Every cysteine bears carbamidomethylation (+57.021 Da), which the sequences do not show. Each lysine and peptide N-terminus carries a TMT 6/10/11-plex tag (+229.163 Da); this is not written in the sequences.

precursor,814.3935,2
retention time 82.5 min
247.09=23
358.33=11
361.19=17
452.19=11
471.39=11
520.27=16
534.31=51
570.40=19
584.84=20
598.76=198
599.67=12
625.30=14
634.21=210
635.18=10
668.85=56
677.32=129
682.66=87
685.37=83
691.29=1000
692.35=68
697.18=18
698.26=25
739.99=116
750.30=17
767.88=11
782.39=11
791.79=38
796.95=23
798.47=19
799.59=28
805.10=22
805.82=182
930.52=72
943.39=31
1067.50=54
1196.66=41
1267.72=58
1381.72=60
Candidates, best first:
#1 QLVDNMHEANPM (confidence 99%)
Chemical formula: C65[13C]4H111N18[15N]O22S2
Precursor error: +1.7 ppm
Share of listed intensity explained: 76%
Bond coverage: 9 of 11
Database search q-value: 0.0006
Source protein: Pyruvate, phosphate dikinase (PPDK, A0SNX6)
Neutral mass: 1626.772 Da
Peptide ends: one end was not made by the enzyme
Ions assigned: 247.09 (y2) | 361.19 (y3) | 534.31 (b7^2) | 570.40 (b3) | 598.76 (b8^2) | 634.21 (b9^2) | 682.66 (b10-H2O^2 or b10-NH3^2) | 685.37 (b4) | 691.29 (b10^2) | 698.26 (y6) | 739.99 (b11^2) | 799.59 (b5) | 930.52 (b6) | 943.39 (y8) | 1067.50 (b7) | 1196.66 (b8) | 1267.72 (b9) | 1381.72 (b10)

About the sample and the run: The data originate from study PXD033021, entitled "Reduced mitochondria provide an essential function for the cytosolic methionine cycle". Origin (species): Paratrimastix pyriformis. Sample details: material: cells; tmt channels: differential centrifugation subcellular fractions (LOPIT). The enzyme used for digestion was trypsin. The spectra come from Orbitrap Fusion, and fragmentation was by CID. Expect fragment mass errors of up to 0.5 m/z.